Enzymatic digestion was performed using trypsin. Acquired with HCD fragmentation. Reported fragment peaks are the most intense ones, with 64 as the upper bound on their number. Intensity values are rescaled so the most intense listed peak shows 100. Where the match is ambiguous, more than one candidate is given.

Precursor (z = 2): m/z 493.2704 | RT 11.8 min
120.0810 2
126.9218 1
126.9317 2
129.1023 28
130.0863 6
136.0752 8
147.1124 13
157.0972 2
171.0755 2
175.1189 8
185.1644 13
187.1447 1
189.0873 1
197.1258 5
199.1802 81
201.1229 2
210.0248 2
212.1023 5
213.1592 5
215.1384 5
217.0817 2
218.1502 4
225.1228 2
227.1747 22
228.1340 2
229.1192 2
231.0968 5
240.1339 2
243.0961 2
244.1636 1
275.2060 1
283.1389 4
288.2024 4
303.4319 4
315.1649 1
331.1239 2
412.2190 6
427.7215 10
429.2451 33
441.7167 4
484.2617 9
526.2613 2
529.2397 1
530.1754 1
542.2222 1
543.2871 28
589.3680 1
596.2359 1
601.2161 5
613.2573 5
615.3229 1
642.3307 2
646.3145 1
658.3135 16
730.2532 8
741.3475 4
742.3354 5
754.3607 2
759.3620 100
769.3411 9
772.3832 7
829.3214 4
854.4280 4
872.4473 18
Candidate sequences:
  LLTDNPNAK, 0.99
PTMs: none | Molecular formula: C42H72N12O15 | Precursor mass error: +2.3 ppm | Matched intensity: 76% | Bond coverage: 7 of 8 | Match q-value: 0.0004 | Residues whose order the peaks leave open: P6-N7
Peaks accounted for: 129.1023: y1-H2O, 130.0863: y1-NH3, 147.1124: y1, 187.1447: internal-LT-CO, 189.0873: internal-TD-CO, 199.1802: a2, 201.1229: y2-NH3, 212.1023: internal-NP, 215.1384: internal-LT, 217.0817: internal-TD, 218.1502: y2, 227.1747: b2, 283.1389: internal-PNA, 315.1649: y3-NH3, 331.1239: internal-TDN, 412.2190: y4-NH3, 427.7215: y8-H2O 2+, 429.2451: y4, 484.2617: prec-H2O 2+, 526.2613: y5-NH3, 543.2871: y5, 658.3135: y6, 741.3475: y7-H2O, 742.3354: y7-NH3, 759.3620: y7, 854.4280: y8-H2O, 872.4473: y8